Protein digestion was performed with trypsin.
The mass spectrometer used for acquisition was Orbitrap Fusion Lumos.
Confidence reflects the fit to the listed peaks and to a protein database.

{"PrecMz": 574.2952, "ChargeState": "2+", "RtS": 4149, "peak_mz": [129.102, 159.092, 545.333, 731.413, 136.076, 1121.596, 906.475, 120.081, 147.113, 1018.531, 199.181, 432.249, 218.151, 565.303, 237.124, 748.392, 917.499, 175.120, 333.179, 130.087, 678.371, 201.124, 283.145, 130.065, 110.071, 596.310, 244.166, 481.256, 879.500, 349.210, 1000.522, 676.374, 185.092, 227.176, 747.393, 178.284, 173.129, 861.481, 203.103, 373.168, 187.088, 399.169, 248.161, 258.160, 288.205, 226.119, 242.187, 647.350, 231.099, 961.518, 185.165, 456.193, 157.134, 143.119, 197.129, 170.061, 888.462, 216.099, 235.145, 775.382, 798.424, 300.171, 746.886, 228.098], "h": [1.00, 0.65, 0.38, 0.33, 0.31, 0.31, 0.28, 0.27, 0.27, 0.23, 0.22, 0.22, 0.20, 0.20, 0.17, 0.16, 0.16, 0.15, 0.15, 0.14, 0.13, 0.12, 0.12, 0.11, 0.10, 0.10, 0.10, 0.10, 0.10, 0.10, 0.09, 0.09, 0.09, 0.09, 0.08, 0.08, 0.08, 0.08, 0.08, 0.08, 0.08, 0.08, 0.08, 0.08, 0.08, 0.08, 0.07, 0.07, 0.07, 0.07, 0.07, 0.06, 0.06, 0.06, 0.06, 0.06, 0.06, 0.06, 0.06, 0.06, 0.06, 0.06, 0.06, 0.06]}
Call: ETWWIVDAK, confident
Mods: none; Chemical formula: C55H78N12O15; Calculated mass: 1146.5710 Da; Share of listed intensity explained: 45%; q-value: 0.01; Precursor neutral mass: 1146.576 Da
Assigned peaks:
ion	m/z
y1-H2O	129.102
W immonium	159.092
y5	545.333
y6	731.413
y1	147.113
y8	1018.531
y4	432.249
y2	218.151
y7	917.499
y3	333.179
y1-NH3	130.087
y2-NH3	201.124
y8-H2O	1000.522
a2	203.103
b3-H2O	399.169
b2	231.099